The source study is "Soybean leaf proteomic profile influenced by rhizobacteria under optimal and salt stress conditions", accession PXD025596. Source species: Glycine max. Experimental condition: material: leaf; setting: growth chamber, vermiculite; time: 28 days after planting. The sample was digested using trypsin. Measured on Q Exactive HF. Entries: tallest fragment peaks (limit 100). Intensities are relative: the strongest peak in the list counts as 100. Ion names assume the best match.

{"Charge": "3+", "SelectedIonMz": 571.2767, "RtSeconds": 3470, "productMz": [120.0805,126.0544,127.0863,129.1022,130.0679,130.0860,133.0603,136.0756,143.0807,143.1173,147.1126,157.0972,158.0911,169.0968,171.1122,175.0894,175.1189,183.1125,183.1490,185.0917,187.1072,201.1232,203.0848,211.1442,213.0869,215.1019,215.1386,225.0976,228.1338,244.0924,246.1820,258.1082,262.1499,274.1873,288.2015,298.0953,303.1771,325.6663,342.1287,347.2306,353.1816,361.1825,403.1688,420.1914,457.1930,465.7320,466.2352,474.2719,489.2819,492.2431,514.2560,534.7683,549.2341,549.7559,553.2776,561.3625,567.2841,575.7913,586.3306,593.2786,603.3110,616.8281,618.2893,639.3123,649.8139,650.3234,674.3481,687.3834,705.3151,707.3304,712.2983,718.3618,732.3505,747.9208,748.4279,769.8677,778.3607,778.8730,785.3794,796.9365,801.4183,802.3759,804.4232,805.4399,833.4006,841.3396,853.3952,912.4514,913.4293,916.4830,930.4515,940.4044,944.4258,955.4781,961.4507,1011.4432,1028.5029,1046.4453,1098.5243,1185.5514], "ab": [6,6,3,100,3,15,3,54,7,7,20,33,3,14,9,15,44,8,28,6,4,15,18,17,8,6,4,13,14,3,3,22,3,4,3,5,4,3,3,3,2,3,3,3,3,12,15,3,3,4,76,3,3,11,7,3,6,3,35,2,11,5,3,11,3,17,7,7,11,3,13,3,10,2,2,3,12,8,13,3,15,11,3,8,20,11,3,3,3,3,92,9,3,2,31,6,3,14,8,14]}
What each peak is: y1 +R = 175.12; y2 +V = 274.19; y4 +SQ = 489.28; y5 +P = 586.33; y6 +T = 687.38; y7 +N = 801.42; y8 +C(cam) = 961.45; y9 +H = 1098.52; y9^2 = 549.76; y10 +S = 1185.55; y10^2 = 593.28; y11^2 +I = 649.81; y12^2 +D = 707.33; y14^2 +AA = 778.36; b2 +GV = 157.10; b3 +A = 228.13; y1-17 = 158.09; y8-17 = 944.43; y14-17^2 = 769.87; a2 = 129.10; int. AAD = 258.11
Best candidate: GVAADISHC(cam)NTPSQVR, very strong
Modifications: carbamidomethylation on C9
Calculated mass: 1710.8108 Da
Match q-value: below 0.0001
Order taken from the database: G1-V2, S13-Q14
Probable co-eluting peptide: IPPTEEIADR, charge 2, m/z 570.80; its peaks: b2 = 211.14; y3 = 361.18; y5 = 603.31; y6 = 732.35; y7 = 833.40; y8 = 930.45